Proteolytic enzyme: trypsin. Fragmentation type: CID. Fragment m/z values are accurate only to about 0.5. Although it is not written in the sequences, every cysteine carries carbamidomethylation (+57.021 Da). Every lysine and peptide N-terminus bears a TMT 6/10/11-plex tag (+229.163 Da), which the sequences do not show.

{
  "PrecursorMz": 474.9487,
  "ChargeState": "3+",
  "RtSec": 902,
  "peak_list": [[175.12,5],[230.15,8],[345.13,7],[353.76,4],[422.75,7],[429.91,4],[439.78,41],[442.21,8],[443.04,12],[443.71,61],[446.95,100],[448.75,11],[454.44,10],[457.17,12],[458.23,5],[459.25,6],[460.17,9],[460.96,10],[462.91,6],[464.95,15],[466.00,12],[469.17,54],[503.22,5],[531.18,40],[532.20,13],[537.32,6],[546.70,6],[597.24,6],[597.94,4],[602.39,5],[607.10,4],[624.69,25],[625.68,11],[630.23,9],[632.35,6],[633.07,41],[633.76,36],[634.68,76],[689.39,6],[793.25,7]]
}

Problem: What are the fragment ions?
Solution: y1 +R at 175.12; y4++ +SSK at 353.76; y5 +S at 793.25; y6++ +V at 446.95; y8++ +AE at 546.70; b3 +TAE at 531.18; b4 +V at 630.23; b8++ at 624.69; a3 at 503.22; parent-H2O+++ at 469.17

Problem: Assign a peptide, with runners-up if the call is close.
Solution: TAEVSSSKR [0.99]